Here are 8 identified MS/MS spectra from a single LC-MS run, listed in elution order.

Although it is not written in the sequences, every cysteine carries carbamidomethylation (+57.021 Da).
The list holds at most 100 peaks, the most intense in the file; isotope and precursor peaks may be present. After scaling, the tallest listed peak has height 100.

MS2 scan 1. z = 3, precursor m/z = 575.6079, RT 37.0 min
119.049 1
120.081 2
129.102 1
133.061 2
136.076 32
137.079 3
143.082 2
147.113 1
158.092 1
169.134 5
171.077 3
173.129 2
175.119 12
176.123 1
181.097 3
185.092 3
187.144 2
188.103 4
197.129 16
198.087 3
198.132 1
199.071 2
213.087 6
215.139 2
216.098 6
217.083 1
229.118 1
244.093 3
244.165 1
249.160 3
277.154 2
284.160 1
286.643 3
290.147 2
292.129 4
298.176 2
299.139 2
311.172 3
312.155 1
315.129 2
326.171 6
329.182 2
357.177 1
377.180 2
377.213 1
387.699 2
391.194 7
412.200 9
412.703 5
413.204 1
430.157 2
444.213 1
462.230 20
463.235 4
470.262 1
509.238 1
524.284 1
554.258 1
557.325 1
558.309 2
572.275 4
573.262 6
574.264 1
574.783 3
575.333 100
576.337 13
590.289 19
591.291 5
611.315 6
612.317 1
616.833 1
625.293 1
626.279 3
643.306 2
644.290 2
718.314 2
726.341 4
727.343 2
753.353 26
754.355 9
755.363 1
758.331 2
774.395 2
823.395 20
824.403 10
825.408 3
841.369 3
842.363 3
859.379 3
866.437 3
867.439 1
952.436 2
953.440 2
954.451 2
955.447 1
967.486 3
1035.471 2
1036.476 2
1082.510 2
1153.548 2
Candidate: NTIDQADTLYQATDR
Est. probability: 99%
Modified residues: none
Precursor error: +0.3 ppm
Bonds covered: 13 of 14
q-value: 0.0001
Neutral mass: 1723.802 Da
Assigned peaks: 136.076 (immonium Y); 753.353 (y6); 462.230 (y4); 590.289 (y5); 197.129 (internal TI-18); 175.119 (y1); 754.355 (y6 isotope); 391.194 (y3); 573.262 (y5-17); 216.098 (b2); 591.291 (y5 isotope); 188.103 (a2); 292.129 (internal YQ); 463.235 (y4 isotope); 244.093 (internal DQ); 841.369 (b8-18); 866.437 (y7); 137.079 (immonium Y isotope); 859.379 (b8); 249.160 (internal LY-28); 626.279 (b6-17); 967.486 (y8); 286.643 (y5-18^2); 198.087 (b2-18); 311.172 (b3-18); 187.144 (internal TI-28); 1082.510 (y9); 277.154 (internal LY); 290.147 (y2); 643.306 (b6); 758.331 (b7); 1153.548 (y10); 329.182 (b3); 199.071 (b2-17); 377.180 (y6^2); 315.129 (internal DQA); 215.139 (internal TI); 430.157 (internal DQAD); 198.132 (internal TI-18 isotope); 176.123 (y1 isotope); 312.155 (b3-17); 755.363 (y6 2nd isotope); 444.213 (b4); 574.264 (y5-17 isotope); 158.092 (y1-17); 217.083 (internal DT); 554.258 (b5-18); 229.118 (internal ID); 357.177 (internal IDQ); 867.439 (y7 isotope); 625.293 (b6-18)

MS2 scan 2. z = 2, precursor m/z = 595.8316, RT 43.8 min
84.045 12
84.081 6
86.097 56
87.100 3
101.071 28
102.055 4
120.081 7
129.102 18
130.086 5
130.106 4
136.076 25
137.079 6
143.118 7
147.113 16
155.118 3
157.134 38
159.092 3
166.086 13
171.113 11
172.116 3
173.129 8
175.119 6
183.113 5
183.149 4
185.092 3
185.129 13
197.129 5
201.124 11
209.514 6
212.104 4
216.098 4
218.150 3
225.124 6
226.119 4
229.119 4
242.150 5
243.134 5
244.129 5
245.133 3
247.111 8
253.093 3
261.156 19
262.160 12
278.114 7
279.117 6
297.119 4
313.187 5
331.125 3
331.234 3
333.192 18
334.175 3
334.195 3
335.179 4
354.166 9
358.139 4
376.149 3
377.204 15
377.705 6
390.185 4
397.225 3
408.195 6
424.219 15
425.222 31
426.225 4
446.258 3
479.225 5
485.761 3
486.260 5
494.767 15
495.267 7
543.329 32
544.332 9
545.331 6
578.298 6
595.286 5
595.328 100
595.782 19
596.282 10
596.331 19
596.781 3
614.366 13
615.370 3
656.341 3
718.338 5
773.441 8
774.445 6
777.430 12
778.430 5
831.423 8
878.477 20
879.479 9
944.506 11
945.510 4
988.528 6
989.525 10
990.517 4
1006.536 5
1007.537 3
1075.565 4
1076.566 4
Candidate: ALQTYAPIWK
Est. probability: 99%
Modified residues: none
Precursor error: -0.8 ppm
Bonds covered: 7 of 9
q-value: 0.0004
Neutral mass: 1189.649 Da
Assigned peaks: 86.097 (immonium L/I); 157.134 (a2); 543.329 (y4); 101.071 (immonium Q); 136.076 (immonium Y); 878.477 (y7); 129.102 (y1-18); 333.192 (y2); 147.113 (y1); 494.767 (y8-18^2); 614.366 (y5); 185.129 (b2); 84.045 (immonium Q-17); 777.430 (y6); 544.332 (y4 isotope); 879.479 (y7 isotope); 495.267 (y8-18^2 isotope); 137.079 (immonium Y isotope); 988.528 (y8-18); 84.081 (immonium K-17); 545.331 (y4 2nd isotope); 1006.536 (y8); 778.430 (y6 isotope); 130.086 (y1-17); 313.187 (b3); 130.106 (y1-18 isotope); 1007.537 (y8 isotope); 615.370 (y5 isotope); 87.100 (immonium L/I isotope); 159.092 (immonium W); 334.195 (y2 isotope); 397.225 (internal PIW)

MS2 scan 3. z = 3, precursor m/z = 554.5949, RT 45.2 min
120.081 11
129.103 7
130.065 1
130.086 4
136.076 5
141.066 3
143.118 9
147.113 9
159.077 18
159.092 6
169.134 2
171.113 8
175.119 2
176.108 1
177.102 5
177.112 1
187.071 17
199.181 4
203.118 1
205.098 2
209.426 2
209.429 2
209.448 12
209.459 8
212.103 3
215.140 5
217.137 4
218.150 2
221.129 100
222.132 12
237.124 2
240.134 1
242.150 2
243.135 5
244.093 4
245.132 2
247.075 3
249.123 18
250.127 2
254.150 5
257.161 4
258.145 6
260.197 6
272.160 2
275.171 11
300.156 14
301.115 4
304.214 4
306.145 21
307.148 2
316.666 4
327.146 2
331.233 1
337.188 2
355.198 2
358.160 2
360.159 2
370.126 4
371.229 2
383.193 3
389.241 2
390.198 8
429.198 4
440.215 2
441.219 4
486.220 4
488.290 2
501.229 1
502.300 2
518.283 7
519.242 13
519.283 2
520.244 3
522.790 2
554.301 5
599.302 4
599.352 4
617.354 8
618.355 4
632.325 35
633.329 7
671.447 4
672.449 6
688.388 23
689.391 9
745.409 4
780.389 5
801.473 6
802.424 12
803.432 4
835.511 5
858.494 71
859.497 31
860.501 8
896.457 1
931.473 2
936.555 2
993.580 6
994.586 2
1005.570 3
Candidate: DALMDANEGILEDQK
Est. probability: 99%
Modified residues: none
Precursor error: +0.9 ppm
Bonds covered: 10 of 14
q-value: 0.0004
Neutral mass: 1660.763 Da
Assigned peaks: 632.325 (y5); 159.077 (a2); 187.071 (b2); 300.156 (b3); 519.242 (y4); 802.424 (y7); 275.171 (y2); 147.113 (y1); 390.198 (y3); 633.329 (y5 isotope); 129.103 (y1-18); 258.145 (y2-17); 316.666 (y5^2); 257.161 (y2-18); 301.115 (internal DAN); 130.086 (y1-17); 803.432 (y7 isotope); 745.409 (y6); 486.220 (internal LEDQ); 520.244 (y4 isotope); 358.160 (internal LED); 360.159 (internal LMD); 272.160 (a3); 931.473 (y8); 501.229 (y4-18)
Likely co-fragmented peptide: TFGLAVEEIK (2+), giving 249.123 (b2); 260.197 (y2); 306.145 (b3); 389.241 (y3); 518.283 (y4); 617.354 (y5); 688.388 (y6); 801.473 (y7); 858.494 (y8)

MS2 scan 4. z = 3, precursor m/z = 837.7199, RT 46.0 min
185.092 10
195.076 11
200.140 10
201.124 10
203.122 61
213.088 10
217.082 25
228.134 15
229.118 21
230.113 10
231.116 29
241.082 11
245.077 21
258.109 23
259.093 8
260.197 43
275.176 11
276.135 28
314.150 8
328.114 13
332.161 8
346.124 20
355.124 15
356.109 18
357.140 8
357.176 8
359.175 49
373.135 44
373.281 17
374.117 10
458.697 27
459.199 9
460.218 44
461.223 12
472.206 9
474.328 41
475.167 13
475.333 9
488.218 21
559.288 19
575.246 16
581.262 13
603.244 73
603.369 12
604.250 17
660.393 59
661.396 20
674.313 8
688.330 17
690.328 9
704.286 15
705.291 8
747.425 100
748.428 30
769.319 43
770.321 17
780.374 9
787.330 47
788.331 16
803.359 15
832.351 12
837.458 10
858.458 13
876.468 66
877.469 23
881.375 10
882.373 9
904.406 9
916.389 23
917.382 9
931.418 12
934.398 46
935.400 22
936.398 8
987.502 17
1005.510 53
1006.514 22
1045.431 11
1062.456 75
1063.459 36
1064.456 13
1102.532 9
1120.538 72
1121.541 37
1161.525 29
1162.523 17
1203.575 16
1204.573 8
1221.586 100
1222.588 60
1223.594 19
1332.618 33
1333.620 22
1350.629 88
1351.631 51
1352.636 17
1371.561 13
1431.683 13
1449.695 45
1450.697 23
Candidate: MVQEDPSFQVETDEESGETIIK
Est. probability: 99%
Modified residues: none
Precursor error: +0.3 ppm
Bonds covered: 18 of 21
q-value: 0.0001
Neutral mass: 2510.138 Da
Assigned peaks: 747.425 (y7); 1221.586 (y11); 1350.629 (y12); 1062.456 (b9); 603.244 (b5); 1120.538 (y10); 876.468 (y8); 203.122 (a2); 1222.588 (y11 isotope); 660.393 (y6); 1005.510 (y9); 1351.631 (y12 isotope); 359.175 (b3); 787.330 (b7); 934.398 (b8); 1449.695 (y13); 373.135 (internal QED); 460.218 (internal PSFQ); 769.319 (b7-18); 260.197 (y2); 474.328 (y4); 1121.541 (y10 isotope); 1063.459 (b9 isotope); 1332.618 (y12-18); 748.428 (y7 isotope); 231.116 (b2); 1161.525 (b10); 276.135 (internal FQ); 217.082 (internal TD); 1450.697 (y13 isotope); 258.109 (internal QE); 916.389 (b8-18); 877.469 (y8 isotope); 1333.620 (y12-18 isotope); 935.400 (b8 isotope); 1006.514 (y9 isotope); 488.218 (b4); 245.077 (internal ED); 229.118 (internal VE); 661.396 (y6 isotope); 346.124 (internal ETD); 559.288 (internal PSFQV); 1223.594 (y11 2nd isotope); 356.109 (internal DEE-18); 688.330 (internal PSFQVE); 1162.523 (b10 isotope); 604.250 (b5 isotope); 1352.636 (y12 2nd isotope); 373.281 (y3); 987.502 (y9-18); 770.321 (b7-18 isotope); 575.246 (a5); 1203.575 (y11-18); 788.331 (b7 isotope); 228.134 (internal VQ); 355.124 (internal QED-18); 328.114 (internal ETD-18); 1431.683 (y13-18); 1064.456 (b9 2nd isotope); 858.458 (y8-18); 475.167 (internal ETDE); 461.223 (internal PSFQ isotope); 603.369 (y5); 241.082 (internal EE-18); 1045.431 (b9-17); 374.117 (internal DEE); 185.092 (internal PS); 230.113 (internal QE-28); 213.088 (internal DP); 201.124 (internal VE-28); 200.140 (internal VQ-28); 1102.532 (y10-18); 780.374 (y14-18^2); 475.333 (y4 isotope); 472.206 (internal VQED); 1204.573 (y11-18 isotope); 314.150 (internal PSF-18); 357.176 (internal VQE); 936.398 (b8 2nd isotope); 259.093 (internal EE); 332.161 (internal PSF)

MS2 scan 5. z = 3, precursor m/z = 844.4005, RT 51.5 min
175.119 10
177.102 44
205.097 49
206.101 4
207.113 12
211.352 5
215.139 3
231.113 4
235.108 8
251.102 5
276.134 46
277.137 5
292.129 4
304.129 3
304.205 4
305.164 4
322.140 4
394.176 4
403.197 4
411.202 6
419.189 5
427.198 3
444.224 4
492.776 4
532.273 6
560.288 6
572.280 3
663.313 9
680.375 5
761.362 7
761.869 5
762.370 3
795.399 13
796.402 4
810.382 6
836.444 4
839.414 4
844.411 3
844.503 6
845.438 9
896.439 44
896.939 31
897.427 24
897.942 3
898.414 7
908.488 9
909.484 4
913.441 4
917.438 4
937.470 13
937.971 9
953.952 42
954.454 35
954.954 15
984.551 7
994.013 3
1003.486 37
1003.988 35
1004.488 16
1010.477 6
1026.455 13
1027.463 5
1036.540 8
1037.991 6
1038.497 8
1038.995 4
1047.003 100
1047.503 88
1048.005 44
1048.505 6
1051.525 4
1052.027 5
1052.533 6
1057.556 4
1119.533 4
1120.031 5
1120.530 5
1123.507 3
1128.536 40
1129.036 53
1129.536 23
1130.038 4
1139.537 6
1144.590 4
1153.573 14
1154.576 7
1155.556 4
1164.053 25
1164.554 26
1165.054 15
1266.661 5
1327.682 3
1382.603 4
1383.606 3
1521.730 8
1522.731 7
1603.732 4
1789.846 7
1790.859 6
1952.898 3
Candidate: GFAYSVDNRPPSTLESFMIDER
Est. probability: 99%
Modified residues: none
Precursor error: -0.1 ppm
Bonds covered: 15 of 21
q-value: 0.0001
Neutral mass: 2530.180 Da
Assigned peaks: 1047.003 (y18^2); 1047.503 (y18^2 isotope); 1129.036 (y19^2 isotope); 205.097 (b2); 276.134 (b3); 1048.005 (y18^2 2nd isotope); 896.439 (y15^2); 177.102 (a2); 953.952 (y16^2); 1128.536 (y19^2); 1003.486 (y17^2); 954.454 (y16^2 isotope); 1003.988 (y17^2 isotope); 896.939 (y15^2 isotope); 1164.554 (y20^2 isotope); 1164.053 (y20^2); 1129.536 (y19^2 2nd isotope); 1004.488 (y17^2 2nd isotope); 1165.054 (y20^2 2nd isotope); 954.954 (y16^2 2nd isotope); 1026.455 (y8); 207.113 (internal AY-28); 175.119 (y1); 663.313 (y5); 1038.497 (y18-18^2 isotope); 235.108 (internal AY); 1521.730 (y13); 1522.731 (y13 isotope); 761.362 (y13^2); 532.273 (y4); 1037.991 (y18-18^2); 1048.505 (y18^2 3rd isotope); 810.382 (y6); 1010.477 (b9); 1139.537 (y9); 1027.463 (y8 isotope); 1120.530 (y19-18^2 2nd isotope); 251.102 (internal YS); 1120.031 (y19-18^2 isotope); 277.137 (b3 isotope); 419.189 (y3); 761.869 (y13^2 isotope); 1130.038 (y19^2 3rd isotope); 206.101 (b2 isotope); 322.140 (internal AYS); 839.414 (y14^2); 1038.995 (y18-18^2 2nd isotope); 1119.533 (y19-18^2); 215.139 (internal TL); 304.129 (internal AYS-18); 762.370 (y13^2 2nd isotope)

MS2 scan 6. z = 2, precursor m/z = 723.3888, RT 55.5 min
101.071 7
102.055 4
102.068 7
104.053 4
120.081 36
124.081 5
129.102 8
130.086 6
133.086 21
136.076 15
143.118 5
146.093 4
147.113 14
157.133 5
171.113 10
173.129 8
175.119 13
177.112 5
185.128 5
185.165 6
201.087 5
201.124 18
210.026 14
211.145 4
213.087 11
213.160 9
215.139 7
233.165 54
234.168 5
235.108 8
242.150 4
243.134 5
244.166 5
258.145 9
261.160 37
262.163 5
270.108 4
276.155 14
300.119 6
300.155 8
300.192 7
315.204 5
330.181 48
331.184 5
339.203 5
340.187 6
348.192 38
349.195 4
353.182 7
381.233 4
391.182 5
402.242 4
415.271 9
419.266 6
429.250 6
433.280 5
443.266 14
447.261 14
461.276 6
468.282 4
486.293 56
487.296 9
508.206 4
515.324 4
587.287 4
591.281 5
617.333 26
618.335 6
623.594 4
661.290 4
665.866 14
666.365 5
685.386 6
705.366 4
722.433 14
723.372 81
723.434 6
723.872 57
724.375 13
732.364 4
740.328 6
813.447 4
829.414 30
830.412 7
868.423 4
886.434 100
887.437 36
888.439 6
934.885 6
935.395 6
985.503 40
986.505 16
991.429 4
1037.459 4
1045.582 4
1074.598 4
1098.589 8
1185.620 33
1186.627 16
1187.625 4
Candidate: IFSLVGPDMPLEK
Est. probability: 99%
Modified residues: none
Precursor error: -0.4 ppm
Bonds covered: 10 of 12
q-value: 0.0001
Neutral mass: 1444.763 Da
Assigned peaks: 886.434 (y8); 486.293 (y4); 233.165 (a2); 330.181 (b3-18); 985.503 (y9); 348.192 (b3); 261.160 (b2); 120.081 (immonium F); 887.437 (y8 isotope); 1185.620 (y11); 829.414 (y7); 617.333 (y5); 201.124 (internal SL); 1186.627 (y11 isotope); 986.505 (y9 isotope); 443.266 (b4-18); 447.261 (internal FSLV); 276.155 (y2); 147.113 (y1); 213.087 (internal PD); 487.296 (y4 isotope); 258.145 (y2-18); 213.160 (internal LV); 1098.589 (y10); 173.129 (internal SL-28); 129.102 (y1-18); 235.108 (internal FS); 300.192 (internal SLV); 830.412 (y7 isotope); 215.139 (internal LE-28); 130.086 (y1-17); 185.165 (internal LV-28); 461.276 (b4); 340.187 (internal PLE); 618.335 (y5 isotope); 888.439 (y8 2nd isotope); 331.184 (b3-18 isotope); 234.168 (a2 isotope); 433.280 (a4); 262.163 (b2 isotope); 243.134 (internal LE); 102.055 (immonium E); 349.195 (b3 isotope); 211.145 (internal PL); 270.108 (internal GPD); 1187.625 (y11 2nd isotope); 104.053 (immonium M); 868.423 (y8-18); 468.282 (y4-18); 732.364 (y6)

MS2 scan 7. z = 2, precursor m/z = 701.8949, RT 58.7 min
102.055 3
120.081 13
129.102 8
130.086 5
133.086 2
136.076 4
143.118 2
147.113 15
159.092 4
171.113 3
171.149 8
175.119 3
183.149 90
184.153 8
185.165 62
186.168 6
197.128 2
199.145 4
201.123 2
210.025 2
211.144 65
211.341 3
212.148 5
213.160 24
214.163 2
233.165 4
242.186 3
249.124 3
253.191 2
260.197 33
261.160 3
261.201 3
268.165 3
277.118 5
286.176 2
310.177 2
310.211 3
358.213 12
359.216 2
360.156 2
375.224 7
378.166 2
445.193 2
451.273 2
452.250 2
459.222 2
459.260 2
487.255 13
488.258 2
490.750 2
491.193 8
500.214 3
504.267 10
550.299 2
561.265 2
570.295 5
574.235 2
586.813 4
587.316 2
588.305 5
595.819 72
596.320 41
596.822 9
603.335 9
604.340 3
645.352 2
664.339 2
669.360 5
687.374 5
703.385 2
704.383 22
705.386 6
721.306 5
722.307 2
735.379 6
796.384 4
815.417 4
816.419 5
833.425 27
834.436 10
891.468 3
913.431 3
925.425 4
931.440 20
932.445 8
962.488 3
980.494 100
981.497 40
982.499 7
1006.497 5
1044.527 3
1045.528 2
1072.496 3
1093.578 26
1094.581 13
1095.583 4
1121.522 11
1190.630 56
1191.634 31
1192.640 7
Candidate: IVPLFETVEDLK
Est. probability: 99%
Modified residues: none
Precursor error: -0.2 ppm
Bonds covered: 11 of 11
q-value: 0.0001
Neutral mass: 1401.775 Da
Assigned peaks: 980.494 (y8); 183.149 (internal PL-28); 595.819 (y10^2); 211.144 (internal PL); 185.165 (a2); 1190.630 (y10); 596.320 (y10^2 isotope); 981.497 (y8 isotope); 260.197 (y2); 1191.634 (y10 isotope); 833.425 (y7); 1093.578 (y9); 213.160 (b2); 704.383 (y6); 147.113 (y1); 120.081 (immonium F); 487.255 (internal PLFE); 1094.581 (y9 isotope); 358.213 (internal PLF); 504.267 (y4); 603.335 (y5); 596.822 (y10^2 2nd isotope); 184.153 (internal PL-28 isotope); 129.102 (y1-18); 982.499 (y8 2nd isotope); 375.224 (y3); 1192.640 (y10 2nd isotope); 186.168 (a2 isotope); 705.386 (y6 isotope); 588.305 (internal PLFET); 212.148 (internal PL isotope); 130.086 (y1-17); 687.374 (internal PLFETV); 277.118 (internal FE); 586.813 (y10-18^2); 1095.583 (y9 2nd isotope); 233.165 (internal LF-28); 815.417 (y7-18); 261.201 (y2 isotope); 261.160 (internal LF); 102.055 (immonium E); 310.211 (b3); 242.186 (y2-18); 249.124 (internal FE-28); 962.488 (y8-18); 604.340 (y5 isotope); 201.123 (internal TV); 359.216 (internal PLF isotope); 378.166 (internal FET); 488.258 (internal PLFE isotope); 214.163 (b2 isotope); 587.316 (y10-18^2 isotope); 360.156 (internal FET-18); 490.750 (y8^2); 197.128 (internal VP); 445.193 (internal TVED); 645.352 (y11^2)

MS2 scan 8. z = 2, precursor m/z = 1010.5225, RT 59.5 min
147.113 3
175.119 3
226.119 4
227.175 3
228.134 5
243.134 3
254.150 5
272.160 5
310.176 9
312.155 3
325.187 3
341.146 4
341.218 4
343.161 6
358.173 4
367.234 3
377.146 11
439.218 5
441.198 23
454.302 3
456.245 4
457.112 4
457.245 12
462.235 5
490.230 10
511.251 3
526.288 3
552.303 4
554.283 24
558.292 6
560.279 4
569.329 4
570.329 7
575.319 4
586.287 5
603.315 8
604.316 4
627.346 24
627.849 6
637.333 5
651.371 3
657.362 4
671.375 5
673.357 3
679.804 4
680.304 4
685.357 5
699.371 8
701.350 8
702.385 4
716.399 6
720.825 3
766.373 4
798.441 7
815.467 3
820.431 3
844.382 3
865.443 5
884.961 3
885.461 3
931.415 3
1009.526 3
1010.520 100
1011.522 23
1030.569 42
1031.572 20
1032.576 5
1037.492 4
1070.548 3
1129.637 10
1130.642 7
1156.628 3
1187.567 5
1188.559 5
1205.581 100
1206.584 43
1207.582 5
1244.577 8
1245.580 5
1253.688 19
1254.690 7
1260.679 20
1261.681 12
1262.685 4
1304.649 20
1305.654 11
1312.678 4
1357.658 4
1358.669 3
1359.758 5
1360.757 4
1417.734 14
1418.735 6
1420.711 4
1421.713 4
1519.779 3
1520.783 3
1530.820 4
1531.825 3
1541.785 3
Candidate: FDNLLLVPAGDVEQFSQK
Est. probability: 99%
Modified residues: none
Precursor error: -0.4 ppm
Bonds covered: 10 of 17
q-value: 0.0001
Neutral mass: 2019.030 Da
Assigned peaks: 1010.520 (parent^2); 1205.581 (y11); 1206.584 (y11 isotope); 1304.649 (y12); 1417.734 (y13); 1305.654 (y12 isotope); 377.146 (b3); 490.230 (b4); 699.371 (b6-17); 603.315 (b5); 798.441 (b7-17); 716.399 (b6); 343.161 (internal DNL); 1418.735 (y13 isotope); 462.235 (a4); 1207.582 (y11 2nd isotope); 637.333 (y5); 586.287 (b5-17); 1187.567 (y11-18); 865.443 (y7); 456.245 (internal DNLL); 341.218 (internal NLL); 1530.820 (y14); 1037.492 (y9); 575.319 (a5); 766.373 (y6); 226.119 (internal PAG); 341.146 (internal PAGD); 604.316 (b5 isotope); 815.467 (b7); 325.187 (internal VPAG); 147.113 (y1); 1531.825 (y14 isotope); 454.302 (internal NLLL)

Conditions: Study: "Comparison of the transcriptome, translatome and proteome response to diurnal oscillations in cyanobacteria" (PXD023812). The biological material was derived from Synechocystis sp. PCC 6803 substr. GT-I. Conditions of this sample: strain: PCC 6803 substrain GT-I; material: cells; medium: BG-11; setting: turbidostat photobioreactor, artificial day-night light regime, 7% CO2. Proteolysis: trypsin. Spectra from Q Exactive HF, fragmentation method HCD.